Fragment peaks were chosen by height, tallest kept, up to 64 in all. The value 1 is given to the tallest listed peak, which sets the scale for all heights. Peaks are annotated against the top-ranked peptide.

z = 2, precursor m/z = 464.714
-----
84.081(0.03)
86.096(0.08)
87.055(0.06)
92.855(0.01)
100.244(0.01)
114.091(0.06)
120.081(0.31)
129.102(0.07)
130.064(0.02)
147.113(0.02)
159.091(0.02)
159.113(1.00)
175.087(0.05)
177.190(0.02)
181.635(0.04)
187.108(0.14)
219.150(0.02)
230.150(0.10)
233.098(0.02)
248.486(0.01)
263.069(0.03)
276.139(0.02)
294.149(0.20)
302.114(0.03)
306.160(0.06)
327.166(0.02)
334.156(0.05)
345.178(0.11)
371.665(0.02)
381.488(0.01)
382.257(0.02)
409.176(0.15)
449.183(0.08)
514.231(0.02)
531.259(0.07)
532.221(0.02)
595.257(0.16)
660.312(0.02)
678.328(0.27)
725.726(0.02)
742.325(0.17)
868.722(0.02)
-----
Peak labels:
y1 +K	147.11
y2 +M(ox)	294.15
y3 +D	409.18
y4 +W	595.26
y5 +F	742.33
y5²⁺	371.67
b2 +SV	187.11
y1-H2O	129.10
y2-CH4SO	230.15
y2-H2O	276.14
y3-CH4SO	345.18
y4-CH4SO	531.26
y5-CH4SO	678.33
a2	159.11
DM(ox) internal	263.07
WD internal	302.11
FW-CO internal	306.16
FW internal	334.16
FWD internal	449.18
Imm-K-NH3	84.08
Imm-F	120.08
Imm-W	159.09
Best candidate: SVFWDM(ox)K (high, 99%)
Monoisotopic mass: 927.4160 Da
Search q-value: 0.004
Observed mass: 927.413 Da
Order taken from the database: S1-V2

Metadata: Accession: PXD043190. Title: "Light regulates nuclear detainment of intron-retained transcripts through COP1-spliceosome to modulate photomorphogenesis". The sample comes from Arabidopsis thaliana. The enzyme used for digestion was trypsin. Tandem mass spectra were obtained on Orbitrap Fusion by means of HCD fragmentation.